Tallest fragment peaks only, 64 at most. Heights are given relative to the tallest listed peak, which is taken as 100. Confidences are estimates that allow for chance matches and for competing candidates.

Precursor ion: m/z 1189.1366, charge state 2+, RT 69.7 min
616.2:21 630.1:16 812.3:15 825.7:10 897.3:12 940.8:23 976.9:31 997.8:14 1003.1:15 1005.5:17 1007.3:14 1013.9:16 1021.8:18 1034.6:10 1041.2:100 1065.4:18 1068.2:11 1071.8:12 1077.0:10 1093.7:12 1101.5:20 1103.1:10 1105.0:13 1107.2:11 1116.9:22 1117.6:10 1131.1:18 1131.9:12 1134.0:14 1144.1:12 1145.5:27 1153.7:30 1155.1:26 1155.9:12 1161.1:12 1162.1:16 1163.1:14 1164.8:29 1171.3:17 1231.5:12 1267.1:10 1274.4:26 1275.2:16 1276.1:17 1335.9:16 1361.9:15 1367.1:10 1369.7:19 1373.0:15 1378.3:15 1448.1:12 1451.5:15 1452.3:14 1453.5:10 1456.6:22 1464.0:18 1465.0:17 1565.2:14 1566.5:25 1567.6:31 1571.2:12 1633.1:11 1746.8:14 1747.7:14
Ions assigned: none made
Likeliest peptide: unassigned

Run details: Digestion of the proteins employed trypsin. Ions fragmented via CID. Fragment m/z values are accurate only to about 0.5.